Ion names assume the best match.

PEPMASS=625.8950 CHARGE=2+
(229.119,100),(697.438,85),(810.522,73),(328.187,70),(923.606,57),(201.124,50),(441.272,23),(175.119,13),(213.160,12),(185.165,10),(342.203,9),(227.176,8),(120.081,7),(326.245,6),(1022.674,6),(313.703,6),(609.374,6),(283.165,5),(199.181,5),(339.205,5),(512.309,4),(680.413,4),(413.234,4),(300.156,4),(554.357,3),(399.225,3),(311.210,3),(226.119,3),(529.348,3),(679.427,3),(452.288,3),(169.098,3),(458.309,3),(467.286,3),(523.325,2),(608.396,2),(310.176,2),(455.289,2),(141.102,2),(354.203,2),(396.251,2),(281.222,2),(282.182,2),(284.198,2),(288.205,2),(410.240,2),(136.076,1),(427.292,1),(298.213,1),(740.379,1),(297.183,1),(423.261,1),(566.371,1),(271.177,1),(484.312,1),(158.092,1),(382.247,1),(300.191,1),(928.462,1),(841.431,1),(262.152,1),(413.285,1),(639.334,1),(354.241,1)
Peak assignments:
175.119: y1 +R
288.205: y2 +I
458.309: y4 +GL
529.348: y5 +A
313.703: y6++ +P
697.438: y7 +A
810.522: y8 +L
923.606: y9 +L
1022.674: y10 +V
229.119: b2 +DL
328.187: b3 +V
441.272: b4 +L
554.357: b5 +L
158.092: y1-NH3
271.177: y2-NH3
609.374: y6-NH3
680.413: y7-NH3
310.176: b3-H2O
423.261: b4-H2O
201.124: a2
300.191: a3
141.102: AP-CO internal
169.098: AP internal
185.165: LV-CO internal
199.181: LL-CO internal
213.160: LV internal
226.119: PAG internal
227.176: LL internal
282.182: LAP internal
284.198: GLI internal
298.213: LLA internal
326.245: LVL internal
339.205: PAGL internal
452.288: PAGLI internal
Candidates:
1) DLVLLAPAGLIR, very strong
Modifications: none
Formula: C58H103N15O15
Theoretical neutral mass: 1249.7758 Da
Intensity explained: 88%
Bonds covered: 9 of 11
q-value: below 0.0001
Source protein: Uncharacterized protein (FUG_LOCUS477340, A0A4E9EJQ4)
Location: 1070-1081
Species: Gibberella zeae

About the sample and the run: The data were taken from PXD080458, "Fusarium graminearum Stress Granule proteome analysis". Species of origin: Fusarium graminearum. Conditions of this sample: extract: stress granule-enriched fraction. Proteins were digested with trypsin. These spectra were measured on Q Exactive.